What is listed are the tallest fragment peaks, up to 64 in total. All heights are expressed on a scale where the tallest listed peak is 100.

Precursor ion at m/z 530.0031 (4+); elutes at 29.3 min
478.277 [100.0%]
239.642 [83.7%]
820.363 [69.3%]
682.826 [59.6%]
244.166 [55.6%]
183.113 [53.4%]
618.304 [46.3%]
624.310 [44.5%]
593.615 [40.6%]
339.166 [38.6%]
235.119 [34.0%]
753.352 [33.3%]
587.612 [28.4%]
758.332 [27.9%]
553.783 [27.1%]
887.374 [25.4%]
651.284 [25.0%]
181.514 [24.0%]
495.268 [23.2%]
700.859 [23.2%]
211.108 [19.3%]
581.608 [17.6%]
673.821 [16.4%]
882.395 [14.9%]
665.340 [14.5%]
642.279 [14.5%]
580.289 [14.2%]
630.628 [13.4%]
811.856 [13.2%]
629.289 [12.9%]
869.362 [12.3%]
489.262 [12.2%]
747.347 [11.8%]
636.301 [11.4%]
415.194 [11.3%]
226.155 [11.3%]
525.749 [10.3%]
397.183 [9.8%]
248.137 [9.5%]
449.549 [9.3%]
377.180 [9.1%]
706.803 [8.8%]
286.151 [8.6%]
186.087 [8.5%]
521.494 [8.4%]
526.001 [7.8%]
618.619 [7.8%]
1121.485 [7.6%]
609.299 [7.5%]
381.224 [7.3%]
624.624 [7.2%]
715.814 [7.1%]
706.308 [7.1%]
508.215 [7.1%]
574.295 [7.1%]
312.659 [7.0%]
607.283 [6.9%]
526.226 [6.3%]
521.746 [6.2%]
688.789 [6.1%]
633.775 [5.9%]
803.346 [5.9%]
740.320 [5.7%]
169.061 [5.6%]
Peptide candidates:
* [-17.0265]-QVQREEEEEDRIDPHPK (confidence 99%)
Modifications: cyclisation to pyroglutamate on the N-terminus
Formula: C88H137N27O34
Precursor error: +0.6 ppm
Matched intensity: 70%
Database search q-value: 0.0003
Protein match: PH domain-containing protein (CHLRE_02g119150v5, A0A2K3E3I8)
Protein positions: 206-222
Protein's organism: Chlamydomonas reinhardtii
Residues the ladder does not order: Q1-V2, D10-R11, I12-D13, P16-K17
Matched peaks: 478.277 y4; 239.642 y4++; 820.363 b13++; 682.826 y11++; 244.166 y2; 183.113 a2; 618.304 y10++; 624.310 b5; 593.615 y14+++; 339.166 b3; 235.119 PH internal; 753.352 b6; 553.783 y9++; 495.268 b4; 211.108 b2; 673.821 y11-H2O++; 882.395 b7; 489.262 y8++; 747.347 y12++; 636.301 y15+++; 415.194 REE internal; 226.155 y2-H2O; 525.749 parent-NH3++++; 397.183 REE-H2O internal; 248.137 b4++; 377.180 b6++; 286.151 RE internal; 526.001 parent-NH3++++ isotope; 609.299 y10-H2O++; 381.224 y3; 706.308 b11++; 312.659 b5++; 607.283 b5-NH3

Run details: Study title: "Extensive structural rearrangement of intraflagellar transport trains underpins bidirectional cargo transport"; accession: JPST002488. Sample source (organism): Chlamydomonas reinhardtii. Experimental condition: strain: CC-4422 (dhc1b-3, mt+); genotype: dhc1b-3 temperature-sensitive dynein-2 heavy chain mutant; material: cilia; treatment: 34 °C for 10 hours, in situ DSSO cross-linking; medium: Tris-acetate-phosphate (TAP); extract: DSSO cross-linked peptides, size exclusion chromatography fraction; fraction: SEC B12. The sample was digested using trypsin. Measurements were performed with Orbitrap Eclipse as the instrument.